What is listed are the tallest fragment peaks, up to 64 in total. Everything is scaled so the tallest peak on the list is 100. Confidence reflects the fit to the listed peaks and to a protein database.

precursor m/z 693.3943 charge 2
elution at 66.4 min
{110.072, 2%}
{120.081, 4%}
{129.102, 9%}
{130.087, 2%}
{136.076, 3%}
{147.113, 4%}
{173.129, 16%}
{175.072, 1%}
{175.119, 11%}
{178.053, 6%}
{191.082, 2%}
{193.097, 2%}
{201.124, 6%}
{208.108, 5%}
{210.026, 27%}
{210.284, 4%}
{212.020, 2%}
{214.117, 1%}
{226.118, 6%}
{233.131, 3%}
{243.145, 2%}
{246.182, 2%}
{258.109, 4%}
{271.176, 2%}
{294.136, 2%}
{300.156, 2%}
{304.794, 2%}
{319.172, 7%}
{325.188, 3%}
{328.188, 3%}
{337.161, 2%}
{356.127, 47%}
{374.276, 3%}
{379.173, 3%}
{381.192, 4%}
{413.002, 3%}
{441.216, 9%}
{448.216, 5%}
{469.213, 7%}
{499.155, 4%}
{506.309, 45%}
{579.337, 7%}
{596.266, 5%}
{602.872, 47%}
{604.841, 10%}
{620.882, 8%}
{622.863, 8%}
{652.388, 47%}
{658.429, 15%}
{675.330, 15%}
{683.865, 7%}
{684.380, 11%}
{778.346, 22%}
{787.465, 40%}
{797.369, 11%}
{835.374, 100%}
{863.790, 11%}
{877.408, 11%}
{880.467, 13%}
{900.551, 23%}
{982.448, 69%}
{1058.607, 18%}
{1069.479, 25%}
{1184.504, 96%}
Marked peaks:
147.113 → y1
246.182 → y2
374.276 → y3
658.429 → y6
787.465 → y7
900.551 → y8
226.118 → b2
129.102 → y1-18
130.087 → y1-17
208.108 → b2-18
356.127 → b3-17
469.213 → b4-17
880.467 → b8-18
684.380 → parent-18^2+
Potential peptides:
#1 QPM(ox)LLEAVNKVK: very high, 99%
Calculated mass: 1384.7748 Da
Error: -0.6 ppm
Matched intensity: 21%
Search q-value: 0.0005

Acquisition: The sample is from Chlamydomonas reinhardtii. Sample details: material: isolated lipid droplets; treatment: nitrogen starvation; genotype: abhd1-2 knockout. The digesting enzyme was trypsin. Spectra were acquired on Q Exactive HF.